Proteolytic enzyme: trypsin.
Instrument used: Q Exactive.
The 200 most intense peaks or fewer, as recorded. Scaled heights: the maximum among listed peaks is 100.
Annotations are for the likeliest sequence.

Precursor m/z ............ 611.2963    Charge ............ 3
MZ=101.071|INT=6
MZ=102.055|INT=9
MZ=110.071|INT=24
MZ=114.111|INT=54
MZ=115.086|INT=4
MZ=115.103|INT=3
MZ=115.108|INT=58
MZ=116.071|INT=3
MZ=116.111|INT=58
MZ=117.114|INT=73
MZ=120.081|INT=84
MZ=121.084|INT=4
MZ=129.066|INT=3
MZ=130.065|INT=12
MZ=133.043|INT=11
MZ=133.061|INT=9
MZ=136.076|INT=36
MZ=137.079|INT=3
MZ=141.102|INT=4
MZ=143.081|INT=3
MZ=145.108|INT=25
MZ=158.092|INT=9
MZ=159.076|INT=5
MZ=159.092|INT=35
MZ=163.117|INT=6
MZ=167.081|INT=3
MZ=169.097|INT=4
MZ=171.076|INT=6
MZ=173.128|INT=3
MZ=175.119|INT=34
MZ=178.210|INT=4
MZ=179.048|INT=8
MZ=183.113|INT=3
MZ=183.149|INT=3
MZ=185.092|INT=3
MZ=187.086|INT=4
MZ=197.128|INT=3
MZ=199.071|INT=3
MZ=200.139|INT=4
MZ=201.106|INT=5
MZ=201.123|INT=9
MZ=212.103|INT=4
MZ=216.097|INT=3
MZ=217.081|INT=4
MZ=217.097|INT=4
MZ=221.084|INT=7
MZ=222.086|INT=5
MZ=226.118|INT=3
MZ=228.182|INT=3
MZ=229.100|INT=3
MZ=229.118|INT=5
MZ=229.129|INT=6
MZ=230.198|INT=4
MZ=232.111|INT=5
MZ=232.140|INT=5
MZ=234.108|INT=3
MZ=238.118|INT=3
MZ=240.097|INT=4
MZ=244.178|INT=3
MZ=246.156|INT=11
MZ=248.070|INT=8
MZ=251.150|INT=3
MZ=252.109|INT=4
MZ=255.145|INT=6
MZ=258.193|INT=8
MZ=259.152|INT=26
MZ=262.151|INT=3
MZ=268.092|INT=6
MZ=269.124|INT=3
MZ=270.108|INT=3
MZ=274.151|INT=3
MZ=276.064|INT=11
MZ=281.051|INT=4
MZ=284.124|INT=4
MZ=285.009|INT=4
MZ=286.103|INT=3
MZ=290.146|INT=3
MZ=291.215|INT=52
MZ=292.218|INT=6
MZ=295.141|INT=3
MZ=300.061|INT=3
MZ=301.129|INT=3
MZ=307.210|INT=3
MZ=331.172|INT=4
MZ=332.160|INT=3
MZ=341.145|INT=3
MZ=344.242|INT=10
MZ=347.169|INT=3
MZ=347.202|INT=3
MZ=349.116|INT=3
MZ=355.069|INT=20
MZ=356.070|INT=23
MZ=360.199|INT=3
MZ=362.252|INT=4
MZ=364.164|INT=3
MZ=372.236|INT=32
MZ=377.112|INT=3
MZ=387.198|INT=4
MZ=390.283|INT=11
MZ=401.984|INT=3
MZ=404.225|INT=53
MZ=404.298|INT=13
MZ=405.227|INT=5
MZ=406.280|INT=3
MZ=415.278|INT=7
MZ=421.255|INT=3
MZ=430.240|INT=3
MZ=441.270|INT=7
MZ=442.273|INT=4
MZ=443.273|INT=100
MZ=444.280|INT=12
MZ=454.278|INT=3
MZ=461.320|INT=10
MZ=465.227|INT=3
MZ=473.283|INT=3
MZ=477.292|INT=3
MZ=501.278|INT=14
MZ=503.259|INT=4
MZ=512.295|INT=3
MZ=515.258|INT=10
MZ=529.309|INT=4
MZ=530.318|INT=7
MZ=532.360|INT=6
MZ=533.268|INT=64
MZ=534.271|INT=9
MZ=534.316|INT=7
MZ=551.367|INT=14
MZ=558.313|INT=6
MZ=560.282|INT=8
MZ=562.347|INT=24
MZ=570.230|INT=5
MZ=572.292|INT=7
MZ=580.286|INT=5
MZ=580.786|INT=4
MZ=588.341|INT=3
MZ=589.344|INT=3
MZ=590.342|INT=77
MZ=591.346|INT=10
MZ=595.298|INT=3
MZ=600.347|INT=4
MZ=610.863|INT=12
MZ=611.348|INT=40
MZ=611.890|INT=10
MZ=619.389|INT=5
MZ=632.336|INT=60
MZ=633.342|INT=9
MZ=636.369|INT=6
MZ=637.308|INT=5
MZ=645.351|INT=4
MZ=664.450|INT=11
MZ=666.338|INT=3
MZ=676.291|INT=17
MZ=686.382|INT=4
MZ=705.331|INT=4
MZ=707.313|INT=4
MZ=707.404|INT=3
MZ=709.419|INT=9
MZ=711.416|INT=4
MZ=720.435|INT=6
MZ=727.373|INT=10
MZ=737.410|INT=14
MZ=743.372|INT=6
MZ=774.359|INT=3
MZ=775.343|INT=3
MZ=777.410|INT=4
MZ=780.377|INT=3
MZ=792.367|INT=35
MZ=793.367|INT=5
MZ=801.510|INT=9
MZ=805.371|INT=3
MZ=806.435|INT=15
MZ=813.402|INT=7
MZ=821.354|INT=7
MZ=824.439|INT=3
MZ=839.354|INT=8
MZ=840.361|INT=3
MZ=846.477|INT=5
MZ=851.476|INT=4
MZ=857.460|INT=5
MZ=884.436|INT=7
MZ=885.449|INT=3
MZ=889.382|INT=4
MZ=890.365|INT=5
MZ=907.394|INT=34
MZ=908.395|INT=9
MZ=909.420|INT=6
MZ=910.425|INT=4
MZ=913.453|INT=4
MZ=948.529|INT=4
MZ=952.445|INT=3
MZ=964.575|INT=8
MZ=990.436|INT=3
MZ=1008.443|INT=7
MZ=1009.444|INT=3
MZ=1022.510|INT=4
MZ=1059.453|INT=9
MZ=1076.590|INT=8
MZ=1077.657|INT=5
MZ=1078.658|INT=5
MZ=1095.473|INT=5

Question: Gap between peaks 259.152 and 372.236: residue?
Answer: The match is leucine or isoleucine (L/I): gap 113.084, residue mass 113.084.

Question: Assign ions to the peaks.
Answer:
- 443.273: b3
- 120.081: Imm-F
- 590.342: b4
- 117.114: reporter ion
- 533.268: y5
- 632.336: y6
- 115.108: reporter ion
- 116.111: reporter ion
- 114.111: reporter ion
- 404.225: y4
- 792.367: y7
- 907.394: y8
- 175.119: y1
- 372.236: b2
- 259.152: b1
- 145.108: intact tag
- 562.347: a4
- 806.435: b6-H2O
- 737.410: b5
- 444.280: b3 M+1
- 276.064: internal-N(+0.98)C(+57.02)
- 246.156: y2
- 133.043: Imm-C(cam)
- 591.346: b4 M+1
- 515.258: y5-H2O
- 344.242: a2
- 908.395: y8 M+1
- 158.092: y1-NH3
- 534.271: y5 M+1
- 201.123: internal-VE-CO
- 102.055: Imm-E
- 633.342: y6 M+1
- 709.419: a5
- 248.070: internal-N(+0.98)C(+57.02)-CO
- 1008.443: y9
- 415.278: a3
- 229.129: y2-NH3
- 1095.473: y10
- 793.367: y7 M+1
- 229.118: internal-VE
- 159.076: internal-GT
- 405.227: y4 M+1
- 890.365: y8-NH3
- 217.081: internal-TN(+0.98)
- 1022.510: b8-H2O
- 121.084: Imm-F M+1
- 889.382: y8-H2O
- 387.198: y4-NH3
- 775.343: y7-NH3
- 377.112: internal-TN(+0.98)C(+57.02)
- 115.103: reporter ion
- 347.202: y3
- 1009.444: y9 M+1
- 774.359: y7-H2O
- 824.439: b6
- 990.436: y9-H2O
- 199.071: internal-TN(+0.98)-H2O

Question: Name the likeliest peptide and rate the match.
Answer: (+144.10)-NIAFFSTN(+0.98)C(+57.02)VEGTAR [99%]